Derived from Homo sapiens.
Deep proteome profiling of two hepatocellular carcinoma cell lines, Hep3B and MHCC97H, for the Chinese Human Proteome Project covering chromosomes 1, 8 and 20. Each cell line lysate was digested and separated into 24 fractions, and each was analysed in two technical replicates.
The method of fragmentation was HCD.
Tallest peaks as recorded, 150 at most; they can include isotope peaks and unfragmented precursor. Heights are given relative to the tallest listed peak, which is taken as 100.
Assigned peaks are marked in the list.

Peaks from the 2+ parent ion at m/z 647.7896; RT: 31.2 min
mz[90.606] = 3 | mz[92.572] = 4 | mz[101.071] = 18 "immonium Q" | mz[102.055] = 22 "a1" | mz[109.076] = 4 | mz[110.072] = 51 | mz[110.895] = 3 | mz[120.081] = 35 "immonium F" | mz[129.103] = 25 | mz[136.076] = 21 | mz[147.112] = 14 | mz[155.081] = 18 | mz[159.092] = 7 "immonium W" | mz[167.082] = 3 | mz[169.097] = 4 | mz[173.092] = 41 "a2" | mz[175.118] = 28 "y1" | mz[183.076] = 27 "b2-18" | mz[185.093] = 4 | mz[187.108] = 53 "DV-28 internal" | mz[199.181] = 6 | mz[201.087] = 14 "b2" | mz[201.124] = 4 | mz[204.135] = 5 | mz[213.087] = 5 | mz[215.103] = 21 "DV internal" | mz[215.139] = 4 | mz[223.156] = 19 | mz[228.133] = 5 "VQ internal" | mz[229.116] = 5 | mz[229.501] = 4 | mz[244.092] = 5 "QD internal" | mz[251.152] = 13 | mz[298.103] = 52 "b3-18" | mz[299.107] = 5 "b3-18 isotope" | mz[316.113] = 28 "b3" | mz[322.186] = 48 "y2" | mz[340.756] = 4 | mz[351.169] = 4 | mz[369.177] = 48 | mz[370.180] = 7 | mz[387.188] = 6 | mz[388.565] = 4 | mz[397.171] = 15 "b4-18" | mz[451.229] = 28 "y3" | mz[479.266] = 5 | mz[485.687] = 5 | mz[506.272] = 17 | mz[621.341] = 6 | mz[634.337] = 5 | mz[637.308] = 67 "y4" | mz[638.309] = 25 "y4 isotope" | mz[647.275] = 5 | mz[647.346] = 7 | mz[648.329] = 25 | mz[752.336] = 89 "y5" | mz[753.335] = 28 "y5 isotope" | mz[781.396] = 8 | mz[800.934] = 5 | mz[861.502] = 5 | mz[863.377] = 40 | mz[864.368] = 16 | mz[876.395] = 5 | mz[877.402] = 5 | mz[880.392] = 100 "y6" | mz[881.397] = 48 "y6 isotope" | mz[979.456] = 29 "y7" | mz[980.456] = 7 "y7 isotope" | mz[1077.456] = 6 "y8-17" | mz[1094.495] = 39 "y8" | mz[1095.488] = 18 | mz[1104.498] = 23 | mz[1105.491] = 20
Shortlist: {"EADVQDWEFR": 0.99}
PTMs: none; Chemical formula: C57H79N15O20; Calculated monoisotopic mass: 1293.5626 Da; Precursor mass error: +1.6 ppm; Matched intensity: 63%; Cleavages seen: 8 of 9; Residues the ladder does not order: E1-A2